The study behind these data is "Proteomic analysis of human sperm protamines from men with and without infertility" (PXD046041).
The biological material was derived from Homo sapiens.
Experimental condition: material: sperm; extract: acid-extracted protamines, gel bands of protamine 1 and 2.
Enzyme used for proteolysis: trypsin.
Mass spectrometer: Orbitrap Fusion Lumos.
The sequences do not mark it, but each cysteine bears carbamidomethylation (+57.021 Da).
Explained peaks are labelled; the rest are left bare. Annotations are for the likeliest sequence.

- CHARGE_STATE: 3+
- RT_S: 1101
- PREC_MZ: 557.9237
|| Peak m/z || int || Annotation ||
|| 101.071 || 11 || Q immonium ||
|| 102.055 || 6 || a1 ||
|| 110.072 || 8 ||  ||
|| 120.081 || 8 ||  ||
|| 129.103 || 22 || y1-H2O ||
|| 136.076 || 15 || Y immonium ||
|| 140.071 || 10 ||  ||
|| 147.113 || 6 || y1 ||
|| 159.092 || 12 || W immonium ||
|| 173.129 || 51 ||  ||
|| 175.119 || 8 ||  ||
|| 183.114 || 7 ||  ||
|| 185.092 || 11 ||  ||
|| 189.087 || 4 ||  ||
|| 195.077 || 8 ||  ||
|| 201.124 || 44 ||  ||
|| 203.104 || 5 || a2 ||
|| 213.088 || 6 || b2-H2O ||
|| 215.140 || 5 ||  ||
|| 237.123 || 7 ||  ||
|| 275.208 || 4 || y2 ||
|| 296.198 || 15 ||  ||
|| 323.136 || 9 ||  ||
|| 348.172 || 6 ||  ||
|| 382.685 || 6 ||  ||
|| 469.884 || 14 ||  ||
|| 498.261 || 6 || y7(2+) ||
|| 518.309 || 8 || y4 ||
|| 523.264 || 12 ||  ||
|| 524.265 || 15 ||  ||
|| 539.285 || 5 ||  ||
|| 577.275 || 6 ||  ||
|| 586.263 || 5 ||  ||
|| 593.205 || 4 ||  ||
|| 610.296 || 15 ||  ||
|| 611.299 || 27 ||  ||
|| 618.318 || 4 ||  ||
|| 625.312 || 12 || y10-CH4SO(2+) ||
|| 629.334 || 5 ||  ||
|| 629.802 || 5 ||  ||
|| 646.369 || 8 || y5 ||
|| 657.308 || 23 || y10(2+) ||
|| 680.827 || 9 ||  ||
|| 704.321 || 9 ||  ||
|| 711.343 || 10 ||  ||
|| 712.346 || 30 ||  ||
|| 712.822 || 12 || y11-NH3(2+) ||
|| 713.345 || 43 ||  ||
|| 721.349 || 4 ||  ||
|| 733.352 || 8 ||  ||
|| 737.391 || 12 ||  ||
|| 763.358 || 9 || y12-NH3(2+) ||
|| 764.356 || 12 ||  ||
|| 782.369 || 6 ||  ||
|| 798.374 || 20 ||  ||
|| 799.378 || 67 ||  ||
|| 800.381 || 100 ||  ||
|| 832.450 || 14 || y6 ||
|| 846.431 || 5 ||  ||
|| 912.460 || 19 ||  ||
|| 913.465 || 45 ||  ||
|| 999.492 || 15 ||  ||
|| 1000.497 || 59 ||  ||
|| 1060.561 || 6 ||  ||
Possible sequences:
1. ETQGM[+15.9949]NYWQGWKK, good
Modifications: oxidation on M5 | Elemental formula: C75H106N20O22S | Precursor error: -1.1 ppm | Matched intensity: 18% | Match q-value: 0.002 | Precursor neutral mass: 1670.749 Da | Residues the ladder does not order: E1-Q3, G4-N6, G10-W11